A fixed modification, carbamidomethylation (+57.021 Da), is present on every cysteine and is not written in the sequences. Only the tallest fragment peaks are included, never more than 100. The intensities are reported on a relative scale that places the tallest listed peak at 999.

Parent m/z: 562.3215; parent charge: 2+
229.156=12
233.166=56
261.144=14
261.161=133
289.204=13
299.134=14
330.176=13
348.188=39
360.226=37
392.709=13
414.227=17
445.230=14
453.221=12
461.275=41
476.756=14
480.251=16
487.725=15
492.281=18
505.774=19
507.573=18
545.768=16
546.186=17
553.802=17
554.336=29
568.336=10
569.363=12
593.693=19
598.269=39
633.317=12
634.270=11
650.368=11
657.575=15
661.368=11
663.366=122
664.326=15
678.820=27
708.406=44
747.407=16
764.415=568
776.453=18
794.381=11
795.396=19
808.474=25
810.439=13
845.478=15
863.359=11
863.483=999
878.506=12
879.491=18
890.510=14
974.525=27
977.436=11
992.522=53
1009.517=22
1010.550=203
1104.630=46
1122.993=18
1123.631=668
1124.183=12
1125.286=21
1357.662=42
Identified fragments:
| m/z | ion |
|---|---|
| 348.188 | y3 +NSK |
| 663.366 | y5 +TK(hib) |
| 764.415 | y6 +T |
| 863.483 | y7 +V |
| 1010.550 | y8 +F |
| 505.774 | y8++ |
| 261.161 | b2 +IF |
| 360.226 | b3 +V |
| 461.275 | b4 +T |
| 776.453 | b6 +TK(hib) |
| 330.176 | y3-H2O |
| 845.478 | y7-H2O |
| 233.166 | a2 |
| 553.802 | parent-NH3++ |
| 1123.631 | parent |
Putative peptide: IFVTTK(hib)NSK, probability 0.90
Modifications: hydroxyisobutyrylation on K6
Formula: C51H86N12O16
Bonds covered: 5 of 8
Species: Mus musculus
Precursor neutral mass: 1122.628 Da
Order not shown by the fragments: T5-K6, N7-K9

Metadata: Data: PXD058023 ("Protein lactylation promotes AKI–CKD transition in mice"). Organism of origin: Mus musculus. The sample: material: kidney. The sample was digested using trypsin. What were the spectra measured on? timsTOF Pro. Note that fragments of known charge are reported as if singly charged.